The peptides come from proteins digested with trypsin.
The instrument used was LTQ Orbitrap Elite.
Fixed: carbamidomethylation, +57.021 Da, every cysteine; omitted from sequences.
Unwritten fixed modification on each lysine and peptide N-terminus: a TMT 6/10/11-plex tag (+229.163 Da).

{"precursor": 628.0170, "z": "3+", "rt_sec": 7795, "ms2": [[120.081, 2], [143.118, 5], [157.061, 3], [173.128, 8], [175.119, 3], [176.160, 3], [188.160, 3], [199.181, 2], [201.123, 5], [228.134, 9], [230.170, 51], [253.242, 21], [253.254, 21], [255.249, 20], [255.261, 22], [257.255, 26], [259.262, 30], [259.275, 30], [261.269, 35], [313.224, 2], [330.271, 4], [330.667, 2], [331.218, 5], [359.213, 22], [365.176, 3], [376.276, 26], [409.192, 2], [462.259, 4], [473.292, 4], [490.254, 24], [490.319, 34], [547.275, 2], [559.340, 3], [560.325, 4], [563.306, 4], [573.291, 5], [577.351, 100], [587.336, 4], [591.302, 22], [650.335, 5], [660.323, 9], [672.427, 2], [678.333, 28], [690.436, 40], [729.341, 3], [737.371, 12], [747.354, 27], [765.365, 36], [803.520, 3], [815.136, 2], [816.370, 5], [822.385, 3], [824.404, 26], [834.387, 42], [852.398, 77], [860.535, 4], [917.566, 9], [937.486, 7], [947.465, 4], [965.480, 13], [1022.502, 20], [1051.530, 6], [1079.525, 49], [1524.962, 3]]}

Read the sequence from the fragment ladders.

Precursor at m/z 628.0170 and 3+, hence neutral mass 1881.029 Da.

y ladder, read from the C-terminal end, beginning with water plus a proton (19.018):
y1 376.276: +357.258 = K(+229.16)
y2 490.319: +114.043 = N
y3 577.351: +87.032 = S
y4 690.436: +113.085 = L/I
y5 803.520: +113.084 = L/I
y6 860.535: +57.015 = G
y7 917.566: +57.031 = G
Mass difference, last y ion to MH+: 964.47 = a gap, not read here

b ions in order from the N-terminus, measured from a proton (1.007):
b1 359.213: +358.206 = E with the terminal +229.16
b2 490.254: +131.041 = M
b3 591.302: +101.048 = T
b4 678.333: +87.031 = S
b5 765.365: +87.032 = S
b6 852.398: +87.033 = S
b7 965.480: +113.082 = L/I
b8 1022.502: +57.022 = G
b9 1079.525: +57.023 = G

Assigned peptide EMTSSSIGGLLSNK, theoretical mass 1881.028 Da. Note that the steps do not separate L from I.

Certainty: very high, 99%
Labelled peaks: y3+ = 577.35, b6+ = 852.40, intact tag = 230.17, b9+ = 1079.53, b6-H2O+ = 834.39, y4+ = 690.44, b5+ = 765.37, y2+ = 490.32, b4+ = 678.33, b5-H2O+ = 747.35, a6+ = 824.40, y1+ = 376.28, b2+ = 490.25, b3+ = 591.30, b1+ = 359.21, b8+ = 1022.50, b7+ = 965.48, a5+ = 737.37, b4-H2O+ = 660.32, y7+ = 917.57, internal IGG = 228.13, internal SI-CO = 173.13, a7+ = 937.49, a9+ = 1051.53, b3-H2O+ = 573.29, internal SI = 201.12, a4+ = 650.34, a1+ = 331.22, y3-NH3+ = 560.33, y2-NH3+ = 473.29, y6+ = 860.54, a3+ = 563.31, a2+ = 462.26, b7-H2O+ = 947.47, y9++ = 559.34, y5+ = 803.52, y4-H2O+ = 672.43